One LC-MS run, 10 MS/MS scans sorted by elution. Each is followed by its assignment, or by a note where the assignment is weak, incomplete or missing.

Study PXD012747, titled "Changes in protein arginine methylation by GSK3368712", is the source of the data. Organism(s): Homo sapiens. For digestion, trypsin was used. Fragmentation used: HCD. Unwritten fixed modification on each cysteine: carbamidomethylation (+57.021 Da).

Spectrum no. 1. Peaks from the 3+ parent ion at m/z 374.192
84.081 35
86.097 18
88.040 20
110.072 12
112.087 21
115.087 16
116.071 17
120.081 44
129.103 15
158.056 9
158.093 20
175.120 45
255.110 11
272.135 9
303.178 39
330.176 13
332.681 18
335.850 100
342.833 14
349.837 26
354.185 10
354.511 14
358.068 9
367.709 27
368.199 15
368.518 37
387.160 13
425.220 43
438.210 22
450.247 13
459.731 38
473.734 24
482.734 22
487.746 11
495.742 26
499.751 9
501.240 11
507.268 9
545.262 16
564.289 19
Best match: DRDR[Methyl]GGFGAR
Confidence: 0.99
Peaks accounted for:
175.12: y_1
303.18: y_3
450.25: y_4
507.27: y_5
564.29: y_6
367.71: y_7(2+)
425.22: y_8(2+)
335.85: y_9(3+)
272.14: b_2
387.16: b_3
438.21: b_8(2+)
473.73: b_9(2+)
158.09: y_1-NH3
255.11: b_2-NH3
88.04: a_1
368.52: prec-NH3(3+)
112.09: immonium R-NH3
120.08: immonium F

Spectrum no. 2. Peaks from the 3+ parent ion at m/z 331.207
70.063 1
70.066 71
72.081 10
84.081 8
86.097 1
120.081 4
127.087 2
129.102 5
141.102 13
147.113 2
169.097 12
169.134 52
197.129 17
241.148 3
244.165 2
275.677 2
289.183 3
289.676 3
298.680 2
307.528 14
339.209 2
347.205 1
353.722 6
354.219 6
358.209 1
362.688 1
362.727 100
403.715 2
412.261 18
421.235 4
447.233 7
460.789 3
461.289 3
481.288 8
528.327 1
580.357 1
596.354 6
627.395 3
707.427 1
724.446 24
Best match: APVPVR[Methyl]GGPK
Confidence: 0.99
Peaks accounted for:
147.11: y_1
244.17: y_2
358.21: y_4
528.33: y_5
627.40: y_6
724.45: y_7
362.73: y_7(2+)
412.26: y_8(2+)
460.79: y_9(2+)
307.53: y_9(3+)
169.10: b_2
129.10: y_1-H2O
707.43: y_7-NH3
347.21: b_4-H2O
141.10: a_2
169.13: internal-PV-CO
197.13: internal-PV
481.29: internal-PVR[Methyl]GG
70.07: immonium P
72.08: immonium V
84.08: immonium K-NH3
461.29: y_9(2+) isotope

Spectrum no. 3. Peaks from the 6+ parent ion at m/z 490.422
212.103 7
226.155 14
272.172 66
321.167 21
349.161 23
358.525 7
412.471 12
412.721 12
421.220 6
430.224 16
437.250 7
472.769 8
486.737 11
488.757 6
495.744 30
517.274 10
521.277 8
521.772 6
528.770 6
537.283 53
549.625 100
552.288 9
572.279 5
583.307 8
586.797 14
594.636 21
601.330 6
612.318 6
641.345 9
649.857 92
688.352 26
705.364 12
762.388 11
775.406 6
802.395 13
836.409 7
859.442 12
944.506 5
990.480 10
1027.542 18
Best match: MPGGPKPGGGPGLSTPGGHPKPPHR[Methyl]GGGEPR
Confidence: 0.90
Peaks accounted for:
272.17: y_2
572.28: y_6
488.76: y_9(2+)
537.28: y_10(2+)
358.53: y_10(3+)
601.33: y_11(2+)
649.86: y_12(2+)
775.41: y_15(2+)
517.27: y_15(3+)
549.63: y_16(3+)
583.31: y_17(3+)
612.32: y_18(3+)
836.41: b_10
990.48: b_12
495.74: b_12(2+)
552.29: b_13(2+)
528.77: y_10-NH3(2+)
641.35: y_12-NH3(2+)
486.74: b_12-H2O(2+)
586.80: b_14-H2O(2+)
212.10: internal-PGG
226.16: internal-PK
349.16: internal-PGGH
437.25: internal-PGGPK

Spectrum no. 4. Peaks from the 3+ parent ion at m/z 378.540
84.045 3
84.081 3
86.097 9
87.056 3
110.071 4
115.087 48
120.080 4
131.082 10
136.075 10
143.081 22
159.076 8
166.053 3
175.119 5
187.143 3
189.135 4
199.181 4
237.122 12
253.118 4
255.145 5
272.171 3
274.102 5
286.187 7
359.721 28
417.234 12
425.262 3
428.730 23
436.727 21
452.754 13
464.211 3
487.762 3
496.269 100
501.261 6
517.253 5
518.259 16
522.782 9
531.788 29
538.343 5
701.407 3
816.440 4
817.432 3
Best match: AASADYLR[Methyl]PR
Confidence: 0.98
Peaks accounted for:
175.12: y_1
272.17: y_2
359.72: y_5(2+)
417.23: y_6(2+)
452.75: y_7(2+)
496.27: y_8(2+)
531.79: y_9(2+)
143.08: b_2
255.15: y_2-NH3
425.26: y_3-NH3
538.34: y_4-NH3
701.41: y_5-NH3
816.44: y_6-NH3
522.78: y_9-H2O(2+)
115.09: a_2
131.08: internal-AS-CO
159.08: internal-AS
274.10: internal-SAD
86.10: immonium L/I
136.08: immonium Y

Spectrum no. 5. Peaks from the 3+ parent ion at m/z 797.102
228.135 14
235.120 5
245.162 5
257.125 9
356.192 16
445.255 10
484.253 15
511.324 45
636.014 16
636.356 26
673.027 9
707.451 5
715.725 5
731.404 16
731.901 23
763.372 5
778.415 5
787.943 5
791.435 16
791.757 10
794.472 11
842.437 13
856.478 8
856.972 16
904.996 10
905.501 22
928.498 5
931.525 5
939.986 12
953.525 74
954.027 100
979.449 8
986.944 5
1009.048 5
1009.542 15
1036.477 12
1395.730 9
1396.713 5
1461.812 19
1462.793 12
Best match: GGLQQPPHLPAGPHAHSPVPPGIK
Confidence: 0.90
Peaks accounted for:
511.32: y_5
707.45: y_7
794.47: y_8
931.53: y_9
1461.81: y_15
731.40: y_15(2+)
787.94: y_16(2+)
856.48: y_17(2+)
905.00: y_18(2+)
953.53: y_19(2+)
228.14: b_3
356.19: b_4
484.25: b_5
928.50: b_9
939.99: b_19(2+)
1009.05: y_20-NH3(2+)
791.44: prec-NH3(3+)
235.12: internal-PH
257.13: internal-QQ
445.26: internal-PPHL
731.90: y_15(2+) isotope
856.97: y_17(2+) isotope
954.03: y_19(2+) isotope

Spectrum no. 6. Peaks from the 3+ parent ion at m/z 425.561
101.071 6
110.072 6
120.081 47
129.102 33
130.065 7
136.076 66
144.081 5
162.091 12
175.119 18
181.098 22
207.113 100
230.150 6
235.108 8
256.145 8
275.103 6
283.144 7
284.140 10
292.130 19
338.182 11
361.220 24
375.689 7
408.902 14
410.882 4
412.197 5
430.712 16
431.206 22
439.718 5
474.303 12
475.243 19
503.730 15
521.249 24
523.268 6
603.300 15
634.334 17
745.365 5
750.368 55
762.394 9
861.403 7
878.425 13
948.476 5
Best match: TKPWQCLSVR
Confidence: 0.90
Peaks accounted for:
175.12: y_1
361.22: y_3
474.30: y_4
634.33: y_5
762.39: y_6
948.48: y_7
523.27: y_8(2+)
230.15: b_2
745.37: y_6-NH3
101.07: immonium Q
Likely also present: SFYQFQHYR, charge 3, m/z 425.87; its peaks: b_2 235.11, y_2 338.18, y_3 475.24, y_4 603.30, y_5 750.37, y_6 878.43

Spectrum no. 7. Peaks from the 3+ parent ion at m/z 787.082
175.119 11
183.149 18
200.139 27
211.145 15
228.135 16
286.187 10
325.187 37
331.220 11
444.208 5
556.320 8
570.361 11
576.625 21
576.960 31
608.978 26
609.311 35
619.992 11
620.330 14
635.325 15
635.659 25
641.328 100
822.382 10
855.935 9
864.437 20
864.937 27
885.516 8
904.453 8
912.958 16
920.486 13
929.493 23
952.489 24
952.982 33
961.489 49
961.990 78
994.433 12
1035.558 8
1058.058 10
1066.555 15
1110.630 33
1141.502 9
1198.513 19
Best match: NLPLPPPPPPR[Methyl]GGDLM[Oxidation]AYDRR
Confidence: 0.85
Peaks accounted for:
175.12: y_1
331.22: y_2
609.31: y_4
864.44: y_15(2+)
912.96: y_16(2+)
961.49: y_17(2+)
1066.56: y_19(2+)
228.14: b_2
325.19: b_3
904.45: y_16-NH3(2+)
929.49: y_17-CH4SO(2+)
952.49: y_17-H2O(2+)
952.98: y_17-NH3(2+)
200.14: a_2
864.94: y_15(2+) isotope
961.99: y_17(2+) isotope

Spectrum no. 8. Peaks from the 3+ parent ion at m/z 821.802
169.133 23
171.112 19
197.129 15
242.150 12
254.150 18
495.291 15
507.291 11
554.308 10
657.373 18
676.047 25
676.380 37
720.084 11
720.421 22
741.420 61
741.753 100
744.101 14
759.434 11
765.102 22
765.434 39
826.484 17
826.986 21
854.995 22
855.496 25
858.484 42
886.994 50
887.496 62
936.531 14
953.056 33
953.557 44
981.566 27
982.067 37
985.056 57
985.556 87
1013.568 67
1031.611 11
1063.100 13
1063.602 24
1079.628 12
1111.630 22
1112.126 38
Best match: VAAPVGPVGPTPTVLPM[Oxidation]GAPVPR[Methyl]PR
Confidence: 0.80
Lower-ranked matches: VAAPVGPVGPTPTVLPM[Oxidation]GAPVPRPR[Methyl] [0.10]
The doubt is over which residue is modified.
Peaks accounted for for the leading candidate:
554.31: y_10(2+)
759.43: y_14(2+)
858.48: y_16(2+)
886.99: y_17(2+)
936.53: y_18(2+)
985.06: y_19(2+)
1013.57: y_20(2+)
1063.10: y_21(2+)
1111.63: y_22(2+)
741.42: y_22(3+)
765.10: y_23(3+)
171.11: b_2
242.15: b_3
495.29: b_6
826.48: y_16-CH4SO(2+)
855.00: y_17-CH4SO(2+)
953.06: y_19-CH4SO(2+)
981.57: y_20-CH4SO(2+)
1079.63: y_22-CH4SO(2+)
254.15: internal-PVG
507.29: internal-PVGPVG
741.75: y_22(3+) isotope
765.43: y_23(3+) isotope
826.99: y_16-CH4SO(2+) isotope
855.50: y_17-CH4SO(2+) isotope
887.50: y_17(2+) isotope
953.56: y_19-CH4SO(2+) isotope
982.07: y_20-CH4SO(2+) isotope
985.56: y_19(2+) isotope
1063.60: y_21(2+) isotope
1112.13: y_22(2+) isotope

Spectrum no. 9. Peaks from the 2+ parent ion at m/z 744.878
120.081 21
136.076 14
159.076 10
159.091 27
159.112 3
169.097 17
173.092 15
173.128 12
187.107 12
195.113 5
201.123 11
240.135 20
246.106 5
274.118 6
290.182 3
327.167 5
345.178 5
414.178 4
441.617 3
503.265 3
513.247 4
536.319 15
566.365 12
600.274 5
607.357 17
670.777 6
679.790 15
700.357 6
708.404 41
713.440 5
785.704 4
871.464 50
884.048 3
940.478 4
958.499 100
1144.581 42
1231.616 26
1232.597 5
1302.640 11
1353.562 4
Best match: VSASWSYTAFVTR[Methyl]
Confidence: 0.99
Peaks accounted for:
290.18: y_2
536.32: y_4
607.36: y_5
708.40: y_6
871.46: y_7
958.50: y_8
1144.58: y_9
1231.62: y_10
1302.64: y_11
187.11: b_2
345.18: b_4
940.48: y_8-H2O
169.10: b_2-H2O
240.14: b_3-H2O
327.17: b_4-H2O
513.25: b_5-H2O
600.27: b_6-H2O
159.11: a_2
159.08: internal-SA
173.09: internal-TA
173.13: internal-VT-CO
201.12: internal-VT
274.12: internal-SW
120.08: immonium F
136.08: immonium Y
159.09: immonium W

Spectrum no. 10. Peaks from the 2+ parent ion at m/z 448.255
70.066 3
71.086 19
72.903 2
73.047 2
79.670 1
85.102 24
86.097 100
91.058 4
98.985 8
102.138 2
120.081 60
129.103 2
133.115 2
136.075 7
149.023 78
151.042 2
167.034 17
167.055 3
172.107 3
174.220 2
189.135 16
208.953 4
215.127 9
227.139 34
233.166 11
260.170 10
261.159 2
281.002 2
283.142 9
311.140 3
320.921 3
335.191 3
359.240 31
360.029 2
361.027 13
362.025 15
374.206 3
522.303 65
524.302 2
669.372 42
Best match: [Acetyl]-ALFYVAR[Methyl]
Confidence: 0.99
Peaks accounted for:
189.14: y_1
260.17: y_2
359.24: y_3
522.30: y_4
669.37: y_5
335.19: y_5(2+)
227.14: b_2
374.21: b_3
172.11: y_1-NH3
233.17: internal-LF-CO
261.16: internal-LF
283.14: internal-FY-CO
311.14: internal-FY
86.10: immonium L/I
120.08: immonium F
136.08: immonium Y